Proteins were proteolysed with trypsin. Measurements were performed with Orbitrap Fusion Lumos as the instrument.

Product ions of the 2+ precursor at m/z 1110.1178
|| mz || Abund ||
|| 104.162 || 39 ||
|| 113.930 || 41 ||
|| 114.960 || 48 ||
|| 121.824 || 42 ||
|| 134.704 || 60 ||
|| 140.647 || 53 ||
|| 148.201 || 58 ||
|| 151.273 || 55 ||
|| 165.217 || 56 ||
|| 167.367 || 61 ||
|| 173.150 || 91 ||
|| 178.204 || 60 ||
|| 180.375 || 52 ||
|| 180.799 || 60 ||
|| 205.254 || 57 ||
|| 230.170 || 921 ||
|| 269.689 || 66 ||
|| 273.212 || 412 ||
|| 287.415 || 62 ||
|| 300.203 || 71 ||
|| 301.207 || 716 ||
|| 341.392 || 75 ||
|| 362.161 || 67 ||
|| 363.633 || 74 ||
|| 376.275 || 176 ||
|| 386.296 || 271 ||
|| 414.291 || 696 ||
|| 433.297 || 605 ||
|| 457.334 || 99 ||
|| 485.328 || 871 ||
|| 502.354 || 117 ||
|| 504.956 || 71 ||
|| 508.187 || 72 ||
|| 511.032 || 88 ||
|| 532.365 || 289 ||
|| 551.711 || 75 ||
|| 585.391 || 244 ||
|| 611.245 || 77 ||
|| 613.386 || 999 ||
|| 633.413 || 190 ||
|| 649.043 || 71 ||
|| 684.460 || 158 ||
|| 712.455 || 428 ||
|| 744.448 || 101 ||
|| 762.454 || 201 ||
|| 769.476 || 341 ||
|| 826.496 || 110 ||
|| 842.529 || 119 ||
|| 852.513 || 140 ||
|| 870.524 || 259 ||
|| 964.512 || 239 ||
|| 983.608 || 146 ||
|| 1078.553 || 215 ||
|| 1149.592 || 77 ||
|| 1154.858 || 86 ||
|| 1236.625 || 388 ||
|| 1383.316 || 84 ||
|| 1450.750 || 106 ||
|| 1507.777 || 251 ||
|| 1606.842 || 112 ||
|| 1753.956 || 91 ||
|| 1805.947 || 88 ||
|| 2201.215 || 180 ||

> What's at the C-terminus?
K, lysine.

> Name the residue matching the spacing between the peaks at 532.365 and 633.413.
The difference is 101.048, which corresponds to threonine (T), residue mass 101.048.

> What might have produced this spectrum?
* [TMT6plex]-AIAQVGTISANSDETVGK[TMT6plex] 99%

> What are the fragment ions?
intact tag 230.170; a1 273.212; b1 301.207; y1 376.275; a2 386.296; b2 414.291; y2 433.297; a3 457.334; b3 485.328; y3 532.365; a4 585.391; b4 613.386; y4 633.413; a5 684.460; b5 712.455; y5-H2O 744.448; y5 762.454; b6 769.476; a7 842.529; b7-H2O 852.513; b7 870.524; y7 964.512; b8 983.608; y8 1078.553; y9 1149.592; y10 1236.625; y12 1450.750; y13 1507.777; y14 1606.842; y16 1805.947

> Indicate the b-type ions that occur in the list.
b1, b2, b3, b4, b5, b6, b7 and b8.

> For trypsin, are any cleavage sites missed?
Zero.